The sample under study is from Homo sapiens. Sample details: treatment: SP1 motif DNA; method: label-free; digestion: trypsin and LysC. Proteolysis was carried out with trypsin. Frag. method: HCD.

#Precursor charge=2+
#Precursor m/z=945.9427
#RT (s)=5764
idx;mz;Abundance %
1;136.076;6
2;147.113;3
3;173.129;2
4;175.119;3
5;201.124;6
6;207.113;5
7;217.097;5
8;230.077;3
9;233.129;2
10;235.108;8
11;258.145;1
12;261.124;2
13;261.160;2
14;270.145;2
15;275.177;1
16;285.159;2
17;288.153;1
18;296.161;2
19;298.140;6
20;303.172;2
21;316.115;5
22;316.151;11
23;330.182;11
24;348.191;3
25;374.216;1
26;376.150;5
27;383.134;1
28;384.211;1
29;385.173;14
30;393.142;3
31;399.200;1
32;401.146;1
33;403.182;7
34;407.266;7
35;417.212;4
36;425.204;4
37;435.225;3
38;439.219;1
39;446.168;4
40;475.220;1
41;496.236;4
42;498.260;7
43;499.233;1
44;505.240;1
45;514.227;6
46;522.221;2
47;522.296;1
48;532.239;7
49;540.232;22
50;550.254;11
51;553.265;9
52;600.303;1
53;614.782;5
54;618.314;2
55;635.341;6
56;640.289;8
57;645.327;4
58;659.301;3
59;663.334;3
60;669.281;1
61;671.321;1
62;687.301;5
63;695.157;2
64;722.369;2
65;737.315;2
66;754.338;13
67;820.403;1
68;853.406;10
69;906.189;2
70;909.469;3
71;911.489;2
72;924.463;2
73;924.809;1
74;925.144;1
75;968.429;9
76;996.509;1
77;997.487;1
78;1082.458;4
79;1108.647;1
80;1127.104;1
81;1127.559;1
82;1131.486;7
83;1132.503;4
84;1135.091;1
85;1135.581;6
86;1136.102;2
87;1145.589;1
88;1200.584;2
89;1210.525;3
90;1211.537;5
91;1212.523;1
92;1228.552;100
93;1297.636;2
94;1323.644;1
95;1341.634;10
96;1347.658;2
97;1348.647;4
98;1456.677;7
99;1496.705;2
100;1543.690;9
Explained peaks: 136.08 Y immonium, 147.11 y1, 173.13 internal-SL-CO, 201.12 internal-SL, 207.11 a2, 217.10 b2-H2O, 233.13 internal-PY-CO, 235.11 b2, 258.15 y2-H2O, 261.12 internal-PY, 270.15 internal-SLS-H2O, 288.15 internal-SLS, 298.14 internal-LSD-H2O, 316.15 internal-LSD, 330.18 b3-H2O, 348.19 b3, 376.15 internal-PYD, 403.18 internal-SLSD, 417.21 b4-H2O, 435.23 b4, 439.22 y3, 475.22 internal-PYDV, 496.24 y4, 532.24 b5-H2O, 550.25 b5, 553.27 y5, 614.78 y11++, 635.34 a6, 640.29 y6, 645.33 b6-H2O, 663.33 b6, 671.32 y12++, 737.32 y7-NH3, 754.34 y7, 853.41 y8, 968.43 y9, 1131.49 y10, 1210.53 y11-H2O, 1211.54 y11-NH3, 1228.55 y11, 1341.63 y12, 1456.68 y13, 1543.69 y14
Candidate peptides: {"FSLSDLPYDVNSGGYEK": "99%"}
Molecular formula: C85H123N19O30; Source protein: Zinc finger protein Eos (IKZF4, Q9H2S9); Species: Homo sapiens; Neutral mass: 1889.871 Da; Residues the ladder does not order: F1-S2, Y15-E16